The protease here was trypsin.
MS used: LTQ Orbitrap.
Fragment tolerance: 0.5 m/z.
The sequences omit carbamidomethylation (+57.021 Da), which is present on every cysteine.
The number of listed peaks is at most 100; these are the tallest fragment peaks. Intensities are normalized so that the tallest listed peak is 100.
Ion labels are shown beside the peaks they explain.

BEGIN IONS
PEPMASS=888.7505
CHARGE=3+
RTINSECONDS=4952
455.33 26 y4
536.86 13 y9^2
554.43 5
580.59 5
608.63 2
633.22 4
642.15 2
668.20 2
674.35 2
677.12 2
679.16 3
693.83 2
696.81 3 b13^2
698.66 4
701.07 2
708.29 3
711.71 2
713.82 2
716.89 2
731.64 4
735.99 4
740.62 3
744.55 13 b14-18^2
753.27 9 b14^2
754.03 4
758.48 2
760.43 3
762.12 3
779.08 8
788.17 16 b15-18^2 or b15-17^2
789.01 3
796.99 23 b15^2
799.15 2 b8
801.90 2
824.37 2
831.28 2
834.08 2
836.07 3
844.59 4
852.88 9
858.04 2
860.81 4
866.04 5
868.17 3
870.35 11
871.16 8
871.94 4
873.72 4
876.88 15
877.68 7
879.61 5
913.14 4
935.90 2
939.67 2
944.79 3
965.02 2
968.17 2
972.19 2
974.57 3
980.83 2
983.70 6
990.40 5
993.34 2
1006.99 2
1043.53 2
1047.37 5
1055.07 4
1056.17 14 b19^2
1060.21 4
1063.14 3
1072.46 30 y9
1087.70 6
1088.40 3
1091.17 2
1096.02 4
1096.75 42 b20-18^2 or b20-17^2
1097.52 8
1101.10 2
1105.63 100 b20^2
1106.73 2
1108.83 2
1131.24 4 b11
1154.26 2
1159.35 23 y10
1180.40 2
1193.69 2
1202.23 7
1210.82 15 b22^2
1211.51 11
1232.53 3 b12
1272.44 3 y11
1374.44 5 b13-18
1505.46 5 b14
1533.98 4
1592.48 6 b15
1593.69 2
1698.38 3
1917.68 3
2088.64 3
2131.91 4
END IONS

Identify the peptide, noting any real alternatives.
RIGNAADTCATTCLSPCNFVPNPK - confident, 99%

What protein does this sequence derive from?
Spider venom protein (NPIL_275751, A0A8X6U5C5), residues 326 to 349.